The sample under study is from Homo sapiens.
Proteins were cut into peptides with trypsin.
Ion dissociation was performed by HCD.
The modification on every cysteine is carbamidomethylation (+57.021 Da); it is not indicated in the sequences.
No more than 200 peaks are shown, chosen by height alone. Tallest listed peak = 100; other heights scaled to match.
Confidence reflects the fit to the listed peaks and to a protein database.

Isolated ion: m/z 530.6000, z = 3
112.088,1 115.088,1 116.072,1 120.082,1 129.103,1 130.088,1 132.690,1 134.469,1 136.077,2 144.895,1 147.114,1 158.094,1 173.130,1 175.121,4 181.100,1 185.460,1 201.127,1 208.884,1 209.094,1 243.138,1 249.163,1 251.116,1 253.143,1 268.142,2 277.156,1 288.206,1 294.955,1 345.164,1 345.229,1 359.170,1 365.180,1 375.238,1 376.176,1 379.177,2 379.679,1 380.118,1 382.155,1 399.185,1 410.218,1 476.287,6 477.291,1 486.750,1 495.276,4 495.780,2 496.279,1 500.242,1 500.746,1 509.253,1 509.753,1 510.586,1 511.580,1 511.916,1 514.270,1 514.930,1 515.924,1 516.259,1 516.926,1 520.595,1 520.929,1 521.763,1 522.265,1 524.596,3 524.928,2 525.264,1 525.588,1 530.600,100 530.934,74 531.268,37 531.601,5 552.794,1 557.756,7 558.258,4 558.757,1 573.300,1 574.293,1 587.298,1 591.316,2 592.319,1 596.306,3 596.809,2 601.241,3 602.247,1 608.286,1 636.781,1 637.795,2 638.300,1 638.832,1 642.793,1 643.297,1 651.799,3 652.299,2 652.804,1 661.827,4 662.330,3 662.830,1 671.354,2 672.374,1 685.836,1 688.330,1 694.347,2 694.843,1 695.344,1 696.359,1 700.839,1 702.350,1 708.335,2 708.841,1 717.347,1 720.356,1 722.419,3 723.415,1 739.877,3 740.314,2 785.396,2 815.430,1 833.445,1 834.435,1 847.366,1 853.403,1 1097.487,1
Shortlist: {"(pyro)-QRMSDRLEDTSLR": 0.99}
Modified residues: cyclisation to pyroglutamate on the N-terminus
Calculated mass: 1588.7628 Da
Precursor mass error: +9.7 ppm
Explained intensity: 90%
Source protein: Rab11 family-interacting protein 4 (RAB11FIP4, Q86YS3)
Organism: Homo sapiens
Peak annotations:
y1	175.121
y2	288.206
y3	375.238
y4	476.287
y5	591.316
y6	720.356
y7	833.445
y8(2+)	495.276
y9(2+)	552.794
y10(2+)	596.306
y11(2+)	661.827
y12(2+)	739.877
b2	268.142
b3	399.185
b5	601.241
b6(2+)	379.177
b8(2+)	500.242
b9(2+)	557.756
b10(2+)	608.286
b11(2+)	651.799
b12(2+)	708.335
y1-17	158.094
y5-18	573.300
y5-17	574.293
y6-18	702.350
y7-18	815.430
y10-18(2+)	587.298
b2-17	251.116
b3-17	382.155
b6-17	740.314
b7-17	853.403
b9-17	1097.487
b11-18(2+)	642.793
parent-18(3+)	524.596
parent(3+)	530.600
int. SL-28	173.130
int. SL	201.127
int. LE	243.138
int. SDR	359.170
int. DRLE	514.270
imm(R-17)	112.088
b6(2+) 13C	379.679
y4 13C	477.291
y8(2+) 13C	495.780
y8(2+) 13C2	496.279
b8(2+) 13C	500.746
parent-18(3+) 13C	524.928
parent-18(3+) 13C2	525.264
parent(3+) 13C	530.934
parent(3+) 13C2	531.268
parent(3+) 13C3	531.601
b9(2+) 13C	558.258
b9(2+) 13C2	558.757
y5 13C	592.319
y10(2+) 13C	596.809
b5 13C	602.247
b11-18(2+) 13C	643.297
b11(2+) 13C	652.299
b11(2+) 13C2	652.804
y11(2+) 13C	662.330
y11(2+) 13C2	662.830
b12(2+) 13C	708.841